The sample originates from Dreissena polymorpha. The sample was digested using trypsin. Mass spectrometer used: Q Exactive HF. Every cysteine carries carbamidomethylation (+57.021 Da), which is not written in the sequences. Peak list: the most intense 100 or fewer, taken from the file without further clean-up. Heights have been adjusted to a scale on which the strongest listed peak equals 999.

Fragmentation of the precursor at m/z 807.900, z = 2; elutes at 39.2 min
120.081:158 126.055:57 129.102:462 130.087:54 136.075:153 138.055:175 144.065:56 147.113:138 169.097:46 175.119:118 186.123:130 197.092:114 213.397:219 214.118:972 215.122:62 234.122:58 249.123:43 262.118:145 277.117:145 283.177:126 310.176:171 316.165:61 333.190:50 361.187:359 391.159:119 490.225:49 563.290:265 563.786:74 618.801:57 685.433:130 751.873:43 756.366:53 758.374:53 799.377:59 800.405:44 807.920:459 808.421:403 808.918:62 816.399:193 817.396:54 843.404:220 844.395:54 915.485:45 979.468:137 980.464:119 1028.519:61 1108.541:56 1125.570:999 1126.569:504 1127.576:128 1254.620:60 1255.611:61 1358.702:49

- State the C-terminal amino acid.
  Lysine, i.e. K.

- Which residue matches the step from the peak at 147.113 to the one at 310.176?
  The interval measures 163.063 and matches tyrosine (Y), residue mass 163.063.

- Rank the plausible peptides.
  VNFEPGKSQNGFYK
Probability: 99%

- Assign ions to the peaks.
  imm F 120.081
y_1-H2O 129.102
y_1-NH3 130.087
imm Y 136.075
y_1 147.113
a_2 186.123
b_2-NH3 197.092
b_2 214.118
b_2 iso1 215.122
internal NF-CO 234.122
internal FE-CO 249.123
internal NF 262.118
internal FE 277.117
internal PGK 283.177
y_2 310.176
a_3 333.190
b_3 361.187
internal NFE 391.159
b_4 490.225
y_10++ 563.290
y_11-H2O++ 618.801
y_6 756.366
y_13++ 758.374
precursor-NH3++ 799.377
y_7 843.404
y_9 1028.519
y_10-NH3 1108.541
y_10 1125.570
y_10 iso1 1126.569
y_10 iso2 1127.576
y_11 1254.620

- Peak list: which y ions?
  y1, y2, y6, y7, y9, y10, y11 and y13.